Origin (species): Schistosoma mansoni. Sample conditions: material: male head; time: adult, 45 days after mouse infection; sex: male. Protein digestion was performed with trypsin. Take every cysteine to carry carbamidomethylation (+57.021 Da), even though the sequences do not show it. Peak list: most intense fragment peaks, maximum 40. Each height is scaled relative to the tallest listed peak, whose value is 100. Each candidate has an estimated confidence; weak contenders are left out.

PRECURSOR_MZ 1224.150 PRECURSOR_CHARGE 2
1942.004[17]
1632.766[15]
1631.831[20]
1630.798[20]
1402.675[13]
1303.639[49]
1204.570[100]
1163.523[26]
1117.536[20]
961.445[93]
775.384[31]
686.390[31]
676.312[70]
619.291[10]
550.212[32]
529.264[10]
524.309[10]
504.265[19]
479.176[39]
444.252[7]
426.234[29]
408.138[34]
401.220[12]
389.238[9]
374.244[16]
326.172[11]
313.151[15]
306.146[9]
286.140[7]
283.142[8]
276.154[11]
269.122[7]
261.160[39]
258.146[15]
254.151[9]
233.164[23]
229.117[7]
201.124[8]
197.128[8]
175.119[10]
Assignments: y2 at 276.154; y3 at 389.238; y4 at 504.265; y5 at 619.291; y6 at 676.312; y7 at 775.384; y9 at 961.445; y11 at 1117.536; y12 at 1204.570; y13 at 1303.639; y16 at 1630.798; b2 at 261.160; b3 at 374.244; y2-H2O at 258.146; b7-H2O at 686.390; a2 at 233.164; LS internal at 201.124; LD internal at 229.117; VGE internal at 286.140
Potential peptides:
1. LFLSAATLLDVVSGVGEVGDDIEK - 0.99
Modifications: none; Theoretical neutral mass: 2446.2843 Da; Cleavages seen: 13 of 23; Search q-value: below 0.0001; Organism: Schistosoma mansoni; Precursor neutral mass: 2446.285 Da; Residues whose order the peaks leave open: L1-F2, S4-L8, L9-V11, G14-V15, G16-E17, E23-K24